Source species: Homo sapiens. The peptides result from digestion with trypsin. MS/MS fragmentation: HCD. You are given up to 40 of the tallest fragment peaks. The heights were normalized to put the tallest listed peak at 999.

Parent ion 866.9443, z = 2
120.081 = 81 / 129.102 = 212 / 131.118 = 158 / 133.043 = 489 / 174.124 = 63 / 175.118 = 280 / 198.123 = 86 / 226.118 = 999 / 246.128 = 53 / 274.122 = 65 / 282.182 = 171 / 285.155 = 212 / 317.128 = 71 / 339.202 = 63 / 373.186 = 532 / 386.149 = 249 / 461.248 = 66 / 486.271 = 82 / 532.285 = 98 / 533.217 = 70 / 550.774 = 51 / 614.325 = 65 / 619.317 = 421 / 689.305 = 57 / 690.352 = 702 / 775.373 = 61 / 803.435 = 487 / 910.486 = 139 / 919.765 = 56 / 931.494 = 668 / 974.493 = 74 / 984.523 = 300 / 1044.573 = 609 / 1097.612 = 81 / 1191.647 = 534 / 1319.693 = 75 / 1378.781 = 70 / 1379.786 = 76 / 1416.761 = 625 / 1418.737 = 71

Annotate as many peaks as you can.
y1 175.118, y4 461.248, y5 532.285, y6 619.317, y7 690.352, y8 803.435, y9 931.494, y10 1044.573, y11 1191.647, y12 1319.693, y13 1416.761, b2 317.128, b5 689.305, a1 129.102, int(PQ-CO) 198.123, int(PQ) 226.118, int(PQF) 373.186, int(C(cam)PQ) 386.149, int(PQFL) 486.271, int(C(cam)PQF) 533.217, int(PQFLQ) 614.325, F immonium 120.081, C(cam) immonium 133.043

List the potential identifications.
(carb)-LC(cam)PQFLQLASANTAR
Confidence: firm, 99%
Alternatives: nothing close